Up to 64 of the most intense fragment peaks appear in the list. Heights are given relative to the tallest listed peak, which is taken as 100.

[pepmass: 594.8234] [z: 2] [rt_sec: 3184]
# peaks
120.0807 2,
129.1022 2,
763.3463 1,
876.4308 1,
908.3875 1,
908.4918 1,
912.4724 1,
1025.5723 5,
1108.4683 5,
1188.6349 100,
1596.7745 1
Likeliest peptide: [Gln->pyro-Glu]-QELERIRVY
Confidence: 0.55
Precursor neutral mass: 1187.632 Da
Marked peaks: 908.4918 [b7], 1188.6349 [precursor]

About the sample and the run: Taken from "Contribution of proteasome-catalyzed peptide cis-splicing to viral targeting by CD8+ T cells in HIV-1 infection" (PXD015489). Taxon: Homo sapiens. Recorded for this sample: strain: C8166; material: T cell line cells; treatment: uninfected; extract: HLA class I-bound peptides (W6/32 immunoprecipitation). Peptides analyzed as is, no protease digest. For these measurements the instrument was Orbitrap Fusion Lumos.